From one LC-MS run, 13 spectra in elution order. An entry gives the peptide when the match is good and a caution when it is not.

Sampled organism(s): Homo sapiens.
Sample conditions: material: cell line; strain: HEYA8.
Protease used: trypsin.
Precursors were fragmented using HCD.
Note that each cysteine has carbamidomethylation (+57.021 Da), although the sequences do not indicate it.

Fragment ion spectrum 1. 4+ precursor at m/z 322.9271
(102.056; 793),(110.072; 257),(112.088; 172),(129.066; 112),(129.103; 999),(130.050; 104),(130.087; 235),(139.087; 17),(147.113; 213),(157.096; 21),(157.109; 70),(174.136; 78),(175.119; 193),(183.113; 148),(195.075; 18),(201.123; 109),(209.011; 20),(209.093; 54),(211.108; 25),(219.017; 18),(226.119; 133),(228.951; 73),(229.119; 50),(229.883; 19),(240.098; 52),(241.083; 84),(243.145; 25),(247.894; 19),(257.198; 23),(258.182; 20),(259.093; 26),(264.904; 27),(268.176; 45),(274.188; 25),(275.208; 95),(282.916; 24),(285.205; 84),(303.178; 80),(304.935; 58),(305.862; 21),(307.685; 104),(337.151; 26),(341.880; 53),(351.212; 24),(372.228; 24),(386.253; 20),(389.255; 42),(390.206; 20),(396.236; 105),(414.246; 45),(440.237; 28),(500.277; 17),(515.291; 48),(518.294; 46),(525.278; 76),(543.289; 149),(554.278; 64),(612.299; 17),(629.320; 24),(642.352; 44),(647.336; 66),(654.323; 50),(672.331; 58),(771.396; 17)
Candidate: RKEEVEENKK
Reliability: firm
Could also be: nothing close
Mods: none
Chemical formula: C53H93N17O20
Monoisotopic mass: 1287.6783 Da
Share of listed intensity explained: 58%
Taxon: Homo sapiens
Fragment ions: 102.056 E immonium, 112.088 R-NH3 immonium, 129.103 y1-H2O+, 130.087 y1-NH3+, 147.113 y1+, 257.198 y2-H2O+, 258.182 y2-NH3+, 268.176 b2-NH3+, 275.208 y2+, 285.205 b2+, 372.228 y3-NH3+, 386.253 a3+, 389.255 y3+, 396.236 b3-H2O+, 414.246 b3+, 515.291 a4+, 518.294 y4+, 525.278 b4-H2O+, 543.289 b4+, 629.320 y5-H2O+, 642.352 b5+, 647.336 y5+, 771.396 b6+

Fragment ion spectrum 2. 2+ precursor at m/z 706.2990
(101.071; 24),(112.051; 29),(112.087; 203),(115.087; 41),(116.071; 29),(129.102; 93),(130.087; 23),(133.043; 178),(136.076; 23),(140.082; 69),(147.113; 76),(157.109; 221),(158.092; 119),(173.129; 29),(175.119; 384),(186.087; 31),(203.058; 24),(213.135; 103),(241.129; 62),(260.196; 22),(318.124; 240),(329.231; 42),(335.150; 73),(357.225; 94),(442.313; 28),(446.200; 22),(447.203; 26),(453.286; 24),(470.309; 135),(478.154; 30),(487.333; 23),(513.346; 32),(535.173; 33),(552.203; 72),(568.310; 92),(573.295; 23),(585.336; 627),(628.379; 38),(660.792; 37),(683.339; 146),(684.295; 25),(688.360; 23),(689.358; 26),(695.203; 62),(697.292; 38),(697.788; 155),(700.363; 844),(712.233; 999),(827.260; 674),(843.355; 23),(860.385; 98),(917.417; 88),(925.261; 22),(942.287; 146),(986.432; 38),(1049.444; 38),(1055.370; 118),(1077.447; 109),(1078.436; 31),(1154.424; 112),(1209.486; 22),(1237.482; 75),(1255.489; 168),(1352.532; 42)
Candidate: RTVLDDCGCCR
Reliability: firm
Could also be: nothing close
Mods: only the fixed ones
Chemical formula: C52H90N20O20S3
Monoisotopic mass: 1410.5802 Da
Share of listed intensity explained: 84%
Taxon: Homo sapiens
Fragment ions: 112.087 R-NH3 immonium, 133.043 C(cam) immonium, 157.109 y1-H2O+, 158.092 y1-NH3+, 175.119 y1+, 241.129 b2-NH3+, 318.124 y2-NH3+, 329.231 a3+, 335.150 y2+, 357.225 b3+, 442.313 a4+, 453.286 b4-NH3+, 470.309 b4+, 478.154 y3-NH3+, 535.173 y4-NH3+, 552.203 y4+, 568.310 b5-NH3+, 585.336 b5+, 683.339 b6-NH3+, 695.203 y5-NH3+, 697.292 prec-H2O++, 697.788 prec-NH3++, 700.363 b6+, 712.233 y5+, 827.260 y6+, 917.417 b8+, 925.261 y7-NH3+, 942.287 y7+, 1049.444 a9+, 1055.370 y8+, 1077.447 b9+, 1209.486 a10+, 1237.482 b10+, 1255.489 y10+

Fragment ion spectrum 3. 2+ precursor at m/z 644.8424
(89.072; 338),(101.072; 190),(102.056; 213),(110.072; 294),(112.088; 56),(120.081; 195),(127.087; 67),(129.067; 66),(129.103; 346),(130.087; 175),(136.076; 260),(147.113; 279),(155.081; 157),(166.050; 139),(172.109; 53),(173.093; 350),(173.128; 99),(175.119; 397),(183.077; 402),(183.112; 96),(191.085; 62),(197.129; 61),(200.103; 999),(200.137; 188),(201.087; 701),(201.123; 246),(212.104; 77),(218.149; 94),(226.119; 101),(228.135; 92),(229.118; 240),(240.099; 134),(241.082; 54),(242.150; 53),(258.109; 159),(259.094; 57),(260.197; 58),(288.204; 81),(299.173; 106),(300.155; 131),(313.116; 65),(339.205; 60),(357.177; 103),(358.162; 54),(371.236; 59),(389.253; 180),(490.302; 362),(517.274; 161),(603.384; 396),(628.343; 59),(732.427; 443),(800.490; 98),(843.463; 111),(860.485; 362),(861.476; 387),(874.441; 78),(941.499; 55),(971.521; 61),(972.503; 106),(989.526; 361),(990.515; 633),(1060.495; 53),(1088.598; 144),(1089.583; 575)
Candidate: AQ[+0.9840]VEQELTTLR
Reliability: tentative
Could also be: AQVEQ[+0.9840]ELTTLR (tentative)
Taxon: Homo sapiens
Fragment ions, taking the likeliest candidate: 101.072 Q immonium, 102.056 E immonium, 112.088 R-NH3 immonium, 173.093 a2+, 175.119 y1+, 183.077 b2-H2O+, 201.087 b2+, 288.204 y2+, 300.155 b3+, 357.177 internal-VEQ, 358.162 internal-Q[+0.9840]VE, 389.253 y3+, 490.302 y4+, 603.384 y5+, 732.427 y6+, 843.463 y7-NH3+, 860.485 y7+, 971.521 y8-H2O+, 972.503 y8-NH3+, 989.526 y8+, 1088.598 y9+

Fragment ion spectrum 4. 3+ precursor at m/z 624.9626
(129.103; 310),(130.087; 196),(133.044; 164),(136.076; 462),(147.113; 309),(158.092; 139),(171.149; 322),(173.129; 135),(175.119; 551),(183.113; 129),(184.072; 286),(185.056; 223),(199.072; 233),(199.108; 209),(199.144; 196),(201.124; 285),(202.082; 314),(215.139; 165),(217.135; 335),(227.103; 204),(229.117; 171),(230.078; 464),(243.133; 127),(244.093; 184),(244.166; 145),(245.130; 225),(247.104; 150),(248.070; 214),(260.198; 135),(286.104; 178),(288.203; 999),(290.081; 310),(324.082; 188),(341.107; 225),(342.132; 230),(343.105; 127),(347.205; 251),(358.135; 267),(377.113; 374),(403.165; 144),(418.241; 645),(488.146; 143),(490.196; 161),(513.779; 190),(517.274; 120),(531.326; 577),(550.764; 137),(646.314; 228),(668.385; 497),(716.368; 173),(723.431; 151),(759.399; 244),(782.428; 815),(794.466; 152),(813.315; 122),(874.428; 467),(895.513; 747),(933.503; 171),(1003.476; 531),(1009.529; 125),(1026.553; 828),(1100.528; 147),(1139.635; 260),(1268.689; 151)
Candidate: NDQSCEIMLNHLATAR
Reliability: firm
Could also be: nothing close
Mods: only the fixed ones
Chemical formula: C75H125N25O27S2
Monoisotopic mass: 1871.8618 Da
Share of listed intensity explained: 44%
Taxon: Homo sapiens
Fragment ions: 133.044 C(cam) immonium, 158.092 y1-NH3+, 175.119 y1+, 202.082 a2+, 230.078 b2+, 341.107 b3-NH3+, 347.205 y3+, 358.135 b3+, 377.113 internal-SCE, 403.165 internal-CEI, 418.241 y4+, 490.196 internal-SCEI, 513.779 y9++, 531.326 y5+, 668.385 y6+, 782.428 y7+, 895.513 y8+, 1009.529 y9-NH3+, 1026.553 y9+, 1139.635 y10+, 1268.689 y11+

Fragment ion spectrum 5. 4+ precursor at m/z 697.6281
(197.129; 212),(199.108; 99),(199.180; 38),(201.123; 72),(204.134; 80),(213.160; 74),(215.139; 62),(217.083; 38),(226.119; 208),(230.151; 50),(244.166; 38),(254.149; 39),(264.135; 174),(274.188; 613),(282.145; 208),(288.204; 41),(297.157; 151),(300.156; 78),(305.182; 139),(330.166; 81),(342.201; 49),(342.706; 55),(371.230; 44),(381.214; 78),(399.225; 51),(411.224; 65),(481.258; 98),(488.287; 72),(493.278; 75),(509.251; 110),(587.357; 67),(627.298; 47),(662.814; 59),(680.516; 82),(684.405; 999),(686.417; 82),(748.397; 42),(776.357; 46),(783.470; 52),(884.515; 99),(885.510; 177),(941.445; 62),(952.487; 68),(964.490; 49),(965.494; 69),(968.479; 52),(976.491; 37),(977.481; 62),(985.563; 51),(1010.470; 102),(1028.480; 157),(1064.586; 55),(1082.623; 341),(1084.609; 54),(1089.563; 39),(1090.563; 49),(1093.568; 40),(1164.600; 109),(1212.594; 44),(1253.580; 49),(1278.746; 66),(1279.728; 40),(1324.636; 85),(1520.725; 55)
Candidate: AIPTVNHSGTFSPQAPVPTTVPVVDVR as its M+1 isotope
Reliability: good
Could also be: nothing close
Mods: none
Chemical formula: C125H200N34O38
Monoisotopic mass: 2785.4763 Da
Share of listed intensity explained: 46%
Taxon: Homo sapiens
Fragment ions: 274.188 y2+, 282.145 internal-PTT-H2O, 297.157 internal-PQA, 300.156 internal-PTT, 342.706 y6++, 399.225 internal-VPTT, 411.224 internal-PVVD, 488.287 y4+, 493.278 y9++, 587.357 y5+, 684.405 y6+, 783.470 y7+, 884.515 y8+, 985.563 y9+, 1082.623 y10+, 1212.594 b12+, 1278.746 y12+

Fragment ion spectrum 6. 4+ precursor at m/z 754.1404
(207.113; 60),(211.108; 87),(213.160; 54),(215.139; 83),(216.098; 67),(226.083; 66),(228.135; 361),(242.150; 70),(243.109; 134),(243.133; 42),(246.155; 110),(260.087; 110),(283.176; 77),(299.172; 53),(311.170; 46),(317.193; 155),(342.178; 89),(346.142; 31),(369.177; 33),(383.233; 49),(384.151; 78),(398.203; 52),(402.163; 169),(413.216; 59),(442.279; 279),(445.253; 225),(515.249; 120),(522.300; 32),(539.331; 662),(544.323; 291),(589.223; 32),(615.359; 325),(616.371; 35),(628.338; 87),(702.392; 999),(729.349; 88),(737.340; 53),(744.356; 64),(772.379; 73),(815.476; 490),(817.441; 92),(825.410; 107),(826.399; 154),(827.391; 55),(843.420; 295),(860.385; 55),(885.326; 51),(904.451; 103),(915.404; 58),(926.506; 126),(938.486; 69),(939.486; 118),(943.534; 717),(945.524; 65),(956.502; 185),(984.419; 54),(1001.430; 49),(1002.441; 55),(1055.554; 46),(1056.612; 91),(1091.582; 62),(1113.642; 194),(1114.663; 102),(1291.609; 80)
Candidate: VQNTSLEAIVQNASSDNQGIQLSAVQAAR as its M+1 isotope
Reliability: fair
Could also be: nothing close
Fragment ions: 211.108 b2-NH3+, 213.160 internal-IV, 215.139 internal-LE-CO, 216.098 internal-NT, 228.135 b2+, 242.150 internal-IQ, 243.109 internal-QN, 243.133 internal-LE, 246.155 y2+, 299.172 internal-QGI, 317.193 y3+, 342.178 b3+, 413.216 internal-VQNA, 445.253 y4+, 544.323 y5+, 615.359 y6+, 702.392 y7+, 772.379 b7+, 815.476 y8+, 825.410 b8-H2O+, 826.399 b8-NH3+, 843.420 b8+, 926.506 y9-NH3+, 938.486 b9-H2O+, 939.486 b9-NH3+, 943.534 y9+, 956.502 b9+, 1056.612 y10+, 1113.642 y11+

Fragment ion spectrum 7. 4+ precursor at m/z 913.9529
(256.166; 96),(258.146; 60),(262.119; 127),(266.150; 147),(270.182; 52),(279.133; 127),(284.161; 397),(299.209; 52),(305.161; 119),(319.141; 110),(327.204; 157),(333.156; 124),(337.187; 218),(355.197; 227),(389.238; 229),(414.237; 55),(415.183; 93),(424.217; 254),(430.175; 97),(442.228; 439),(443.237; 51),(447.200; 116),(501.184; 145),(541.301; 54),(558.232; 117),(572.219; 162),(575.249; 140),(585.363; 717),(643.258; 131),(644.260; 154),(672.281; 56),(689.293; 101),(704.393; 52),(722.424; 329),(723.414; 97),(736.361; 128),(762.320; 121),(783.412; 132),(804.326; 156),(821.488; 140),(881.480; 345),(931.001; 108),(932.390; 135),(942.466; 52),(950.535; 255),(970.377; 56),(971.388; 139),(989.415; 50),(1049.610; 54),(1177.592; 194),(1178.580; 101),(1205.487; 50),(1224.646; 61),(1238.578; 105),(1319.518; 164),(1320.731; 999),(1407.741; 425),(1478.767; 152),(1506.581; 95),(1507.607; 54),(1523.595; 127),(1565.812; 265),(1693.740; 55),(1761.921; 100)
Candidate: GAGFNQNN[+0.9840]GAGSENFGLGVVPVSASPSSVEVHPVLEK
Reliability: good
Could also be: nothing close
Mods: deamidation on N8
Chemical formula: C159H246N44O55
Monoisotopic mass: 3651.7805 Da
Share of listed intensity explained: 76%
Taxon: Homo sapiens
Fragment ions: 256.166 internal-GVV, 258.146 y2-H2O+, 262.119 internal-FN, 266.150 internal-PVS-H2O, 270.182 internal-LGV, 284.161 internal-PVS, 305.161 a4+, 319.141 internal-GFN, 327.204 internal-GLGV, 333.156 b4+, 355.197 internal-PVSA, 389.238 y3+, 430.175 b5-NH3+, 442.228 internal-PVSAS, 447.200 b5+, 558.232 b6-NH3+, 575.249 b6+, 585.363 y5+, 672.281 b7-NH3+, 689.293 b7+, 722.424 y6+, 783.412 y15++, 804.326 b8+, 821.488 y7+, 881.480 y17++, 931.001 y18++, 932.390 b10+, 950.535 y8+, 971.388 b11-H2O+, 989.415 b11+, 1049.610 y9+, 1205.487 b13+, 1224.646 y24++, 1319.518 b14+, 1320.731 y12+, 1407.741 y13+, 1478.767 y14+, 1506.581 b16-NH3+, 1523.595 b16+, 1565.812 y15+, 1693.740 b18+, 1761.921 y17+

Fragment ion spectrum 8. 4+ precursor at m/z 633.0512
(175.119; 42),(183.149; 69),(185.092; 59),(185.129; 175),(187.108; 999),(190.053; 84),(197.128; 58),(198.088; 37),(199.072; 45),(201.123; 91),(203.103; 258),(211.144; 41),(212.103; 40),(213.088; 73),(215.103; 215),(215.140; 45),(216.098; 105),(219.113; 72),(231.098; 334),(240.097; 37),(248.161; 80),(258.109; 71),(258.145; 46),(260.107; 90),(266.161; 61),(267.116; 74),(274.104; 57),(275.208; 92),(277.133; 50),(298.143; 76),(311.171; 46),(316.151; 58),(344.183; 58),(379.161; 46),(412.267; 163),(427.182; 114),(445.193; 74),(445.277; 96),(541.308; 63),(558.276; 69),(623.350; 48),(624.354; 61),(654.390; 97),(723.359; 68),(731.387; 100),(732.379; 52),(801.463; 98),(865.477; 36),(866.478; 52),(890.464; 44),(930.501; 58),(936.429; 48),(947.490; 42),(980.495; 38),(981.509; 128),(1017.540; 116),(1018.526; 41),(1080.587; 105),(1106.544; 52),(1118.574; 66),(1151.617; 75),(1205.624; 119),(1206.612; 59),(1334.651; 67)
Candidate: DVTELSQYMQESTSEFLEHKK
Reliability: firm
Could also be: nothing close
Mods: none
Chemical formula: C109H169N27O40S
Monoisotopic mass: 2528.1741 Da
Share of listed intensity explained: 65%
Taxon: Homo sapiens
Fragment ions: 187.108 a2+, 198.088 internal-SQ-H2O, 201.123 internal-VT, 203.103 internal-TE-CO, 213.088 internal-TE-H2O, 215.103 b2+, 216.098 internal-SQ, 231.098 internal-TE, 240.097 internal-QE-H2O, 258.109 internal-QE, 260.107 internal-MQ, 266.161 internal-HK, 275.208 y2+, 298.143 b3-H2O+, 316.151 b3+, 344.183 internal-TEL, 379.161 internal-SQY, 412.267 y3+, 427.182 b4-H2O+, 445.193 b4+, 541.308 y4+, 558.276 b5+, 654.390 y5+, 723.359 y12-NH3++, 801.463 y6+, 930.501 y7+, 936.429 b8+, 1017.540 y8+, 1118.574 y9+, 1205.624 y10+, 1334.651 y11+

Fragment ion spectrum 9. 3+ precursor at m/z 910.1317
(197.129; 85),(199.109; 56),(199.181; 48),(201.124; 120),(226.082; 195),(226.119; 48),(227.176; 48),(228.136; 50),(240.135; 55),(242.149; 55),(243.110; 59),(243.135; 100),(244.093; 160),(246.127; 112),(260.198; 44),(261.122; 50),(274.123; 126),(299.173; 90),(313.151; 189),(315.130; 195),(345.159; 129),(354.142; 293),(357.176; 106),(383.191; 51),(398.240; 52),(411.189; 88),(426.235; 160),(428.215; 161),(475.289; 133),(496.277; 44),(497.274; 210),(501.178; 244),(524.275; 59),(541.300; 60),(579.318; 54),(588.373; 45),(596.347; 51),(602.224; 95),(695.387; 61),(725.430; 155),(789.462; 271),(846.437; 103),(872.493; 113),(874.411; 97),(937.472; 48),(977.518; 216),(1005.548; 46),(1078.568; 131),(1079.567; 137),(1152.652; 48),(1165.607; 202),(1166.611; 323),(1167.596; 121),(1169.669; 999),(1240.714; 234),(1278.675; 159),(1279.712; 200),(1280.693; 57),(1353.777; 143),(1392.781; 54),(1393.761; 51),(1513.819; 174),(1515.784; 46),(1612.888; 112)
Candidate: ENQM[+15.9949]TPTNLAVCLAPSLFHLNTLK
Reliability: good
Could also be: nothing close
Mods: oxidation on M4
Chemical formula: C119H194N32O37S2
Monoisotopic mass: 2727.3724 Da
Share of listed intensity explained: 50%
Taxon: Homo sapiens
Fragment ions: 226.082 b2-H2O+, 244.093 b2+, 260.198 y2+, 299.173 internal-NLA, 313.151 internal-PTN, 345.159 internal-CLA, 354.142 b3-H2O+, 398.240 internal-NLAV, 426.235 internal-PTNL, 475.289 y4+, 497.274 internal-PTNLA, 501.178 b4-H2O+, 588.373 y5+, 602.224 b5-H2O+, 695.387 internal-PSLFHL, 725.430 y6+, 872.493 y7+, 1152.652 y10-NH3+, 1169.669 y10+, 1240.714 y11+, 1353.777 y12+, 1513.819 y13+, 1612.888 y14+

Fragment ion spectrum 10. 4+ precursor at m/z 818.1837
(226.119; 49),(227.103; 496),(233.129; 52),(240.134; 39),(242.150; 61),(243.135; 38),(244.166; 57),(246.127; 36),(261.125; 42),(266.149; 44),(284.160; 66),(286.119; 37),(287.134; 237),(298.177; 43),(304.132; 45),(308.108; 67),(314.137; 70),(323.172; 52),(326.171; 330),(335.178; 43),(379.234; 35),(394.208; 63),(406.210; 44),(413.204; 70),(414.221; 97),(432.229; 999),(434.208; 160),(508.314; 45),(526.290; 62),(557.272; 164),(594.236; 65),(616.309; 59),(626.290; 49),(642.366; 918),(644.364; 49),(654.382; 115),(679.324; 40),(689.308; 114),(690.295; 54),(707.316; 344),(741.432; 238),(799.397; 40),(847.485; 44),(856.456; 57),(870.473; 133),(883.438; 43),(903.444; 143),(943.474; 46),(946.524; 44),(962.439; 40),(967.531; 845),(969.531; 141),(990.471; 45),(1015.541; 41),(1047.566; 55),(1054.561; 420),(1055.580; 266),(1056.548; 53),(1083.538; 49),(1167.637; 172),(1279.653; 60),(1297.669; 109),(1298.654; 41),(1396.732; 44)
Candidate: TGQFCLPVSLEKPPQAYSVLSPEVPLPGMK
Reliability: good
Could also be: nothing close
Mods: only the fixed ones
Chemical formula: C149H237N35O43S2
Monoisotopic mass: 3268.6876 Da
Share of listed intensity explained: 80%
Taxon: Homo sapiens
Fragment ions: 226.119 internal-PQ, 227.103 internal-PE, 243.135 internal-LE, 261.125 y2-NH3+, 266.149 internal-PVS-H2O, 284.160 internal-PVS, 287.134 b3+, 298.177 internal-LSP, 308.108 internal-FC, 314.137 internal-SPE, 323.172 internal-PPQ, 326.171 internal-PEV, 335.178 y3+, 394.208 internal-PPQA, 406.210 a4+, 413.204 internal-SPEV, 414.221 y4-H2O+, 432.229 y4+, 434.208 b4+, 526.290 internal-PVSLE, 557.272 internal-PPQAY, 594.236 b5+, 642.366 y6+, 654.382 internal-PVSLEK, 679.324 a6+, 689.308 b6-H2O+, 690.295 b6-NH3+, 707.316 b6+, 741.432 y7+, 870.473 y8+, 903.444 b8+, 967.531 y9+, 990.471 b9+, 1054.561 y10+, 1167.637 y11+

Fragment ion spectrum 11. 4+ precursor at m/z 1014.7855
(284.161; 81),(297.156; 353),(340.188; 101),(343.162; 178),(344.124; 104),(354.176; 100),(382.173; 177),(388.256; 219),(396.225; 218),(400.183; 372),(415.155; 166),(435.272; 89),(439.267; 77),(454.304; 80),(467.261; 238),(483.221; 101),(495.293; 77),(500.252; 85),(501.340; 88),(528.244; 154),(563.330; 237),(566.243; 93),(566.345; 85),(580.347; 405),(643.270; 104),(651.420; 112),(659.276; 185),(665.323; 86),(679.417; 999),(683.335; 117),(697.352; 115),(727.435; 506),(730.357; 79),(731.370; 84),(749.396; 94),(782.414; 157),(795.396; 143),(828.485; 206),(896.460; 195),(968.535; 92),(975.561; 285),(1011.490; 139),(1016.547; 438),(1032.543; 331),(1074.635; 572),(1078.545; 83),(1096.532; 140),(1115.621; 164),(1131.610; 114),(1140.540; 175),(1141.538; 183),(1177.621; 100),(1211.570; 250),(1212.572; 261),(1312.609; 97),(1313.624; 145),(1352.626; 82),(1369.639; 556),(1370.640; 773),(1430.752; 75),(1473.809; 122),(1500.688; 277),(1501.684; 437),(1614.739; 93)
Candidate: PQAGLIVPQAVPSSQPSVVGAGEPM[+15.9949]DLGELVGMTPEIIQK
Reliability: tentative
Could also be: PQAGLIVPQAVPSSQPSVVGAGEPMDLGELVGM[+15.9949]TPEIIQK (tentative)
Taxon: Homo sapiens
Fragment ions, taking the likeliest candidate: 284.161 internal-VPS, 297.156 b3+, 340.188 internal-PEI, 354.176 b4+, 388.256 y3+, 396.225 internal-VPQA, 400.183 internal-PSSQ, 439.267 a5+, 467.261 b5+, 501.340 y4+, 580.347 b6+, 651.420 a7+, 659.276 internal-PM[+15.9949]DLGE, 679.417 b7+, 727.435 y6+, 828.485 y7+, 975.561 b10+, 1016.547 y9+, 1074.635 b11+, 1115.621 y10+, 1473.809 b15+

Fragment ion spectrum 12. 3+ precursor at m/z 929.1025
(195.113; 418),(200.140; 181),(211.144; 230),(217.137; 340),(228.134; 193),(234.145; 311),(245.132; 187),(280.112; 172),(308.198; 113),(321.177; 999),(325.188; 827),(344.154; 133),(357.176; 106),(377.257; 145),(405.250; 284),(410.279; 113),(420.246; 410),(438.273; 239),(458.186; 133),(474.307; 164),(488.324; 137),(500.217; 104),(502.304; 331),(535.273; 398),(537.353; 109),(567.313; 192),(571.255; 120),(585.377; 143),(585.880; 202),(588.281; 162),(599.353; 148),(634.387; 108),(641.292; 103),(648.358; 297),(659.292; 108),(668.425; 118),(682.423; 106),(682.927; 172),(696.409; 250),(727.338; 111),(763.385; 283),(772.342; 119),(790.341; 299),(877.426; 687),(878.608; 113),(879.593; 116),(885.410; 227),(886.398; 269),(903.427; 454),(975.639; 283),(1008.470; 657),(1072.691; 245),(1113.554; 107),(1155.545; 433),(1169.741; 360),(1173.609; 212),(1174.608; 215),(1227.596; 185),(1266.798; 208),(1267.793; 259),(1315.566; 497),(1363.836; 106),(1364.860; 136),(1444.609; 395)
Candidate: LMSANASDLPLNIECFMNDLDVSSK as its M+1 isotope
Reliability: good
Could also be: nothing close
Mods: only the fixed ones
Chemical formula: C117H190N30O42S3
Monoisotopic mass: 2783.2816 Da
Share of listed intensity explained: 63%
Taxon: Homo sapiens
Fragment ions: 200.140 internal-LN-CO, 211.144 internal-LP, 217.137 a2+, 228.134 internal-LN, 234.145 y2+, 245.132 b2+, 321.177 y3+, 325.188 internal-PLN, 344.154 internal-SANA, 357.176 internal-NIE, 420.246 y4+, 438.273 internal-LPLN, 458.186 internal-NDLD, 500.217 b5-NH3+, 535.273 y5+, 567.313 internal-PLNIE, 571.255 b6-NH3+, 588.281 b6+, 648.358 y6+, 763.385 y7+, 790.341 b8+, 877.426 y8+, 885.410 b9-H2O+, 886.398 b9-NH3+, 903.427 b9+, 1008.470 y9+, 1113.554 b11+, 1155.545 y10+, 1227.596 b12+, 1315.566 y11+, 1444.609 y12+

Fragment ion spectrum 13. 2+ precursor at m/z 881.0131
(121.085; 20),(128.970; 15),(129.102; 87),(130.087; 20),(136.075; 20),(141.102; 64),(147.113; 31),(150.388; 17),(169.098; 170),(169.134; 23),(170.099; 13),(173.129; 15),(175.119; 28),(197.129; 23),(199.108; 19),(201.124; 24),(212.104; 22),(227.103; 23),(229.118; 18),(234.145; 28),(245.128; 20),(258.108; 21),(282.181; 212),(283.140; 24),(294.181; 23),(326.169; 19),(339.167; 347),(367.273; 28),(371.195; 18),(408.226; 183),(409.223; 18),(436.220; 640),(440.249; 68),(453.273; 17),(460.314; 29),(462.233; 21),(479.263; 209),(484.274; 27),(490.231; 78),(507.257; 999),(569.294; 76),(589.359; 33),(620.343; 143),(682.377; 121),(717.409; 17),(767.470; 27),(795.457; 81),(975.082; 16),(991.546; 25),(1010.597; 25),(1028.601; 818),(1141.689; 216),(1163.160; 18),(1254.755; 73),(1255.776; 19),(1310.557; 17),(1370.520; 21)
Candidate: [-17.0265]-QLNPALIPTLQELLSK
Reliability: firm
Could also be: nothing close
Mods: cyclisation to pyroglutamate on the N-terminus
Chemical formula: C81H137N19O24
Monoisotopic mass: 1760.0084 Da
Share of listed intensity explained: 89%
Taxon: Homo sapiens
Fragment ions: 129.102 y1-H2O+, 130.087 y1-NH3+, 141.102 internal-PA-CO, 147.113 y1+, 169.098 internal-PA, 170.099 internal-PA isotope, 173.129 internal-LS-CO, 197.129 a2+, 199.108 internal-PT, 201.124 internal-LS, 212.104 internal-NP, 234.145 y2+, 258.108 internal-QE, 282.181 internal-PAL, 283.140 internal-NPA, 339.167 b3+, 371.195 internal-LQE, 408.226 a4+, 436.220 b4+, 440.249 internal-PTLQ, 460.314 y4+, 479.263 a5+, 484.274 internal-LQEL, 490.231 b5-NH3+, 507.257 b5+, 569.294 internal-PTLQE, 589.359 y5+, 620.343 b6+, 682.377 internal-PTLQEL, 717.409 y6+, 1010.597 y9-H2O+, 1028.601 y9+, 1141.689 y10+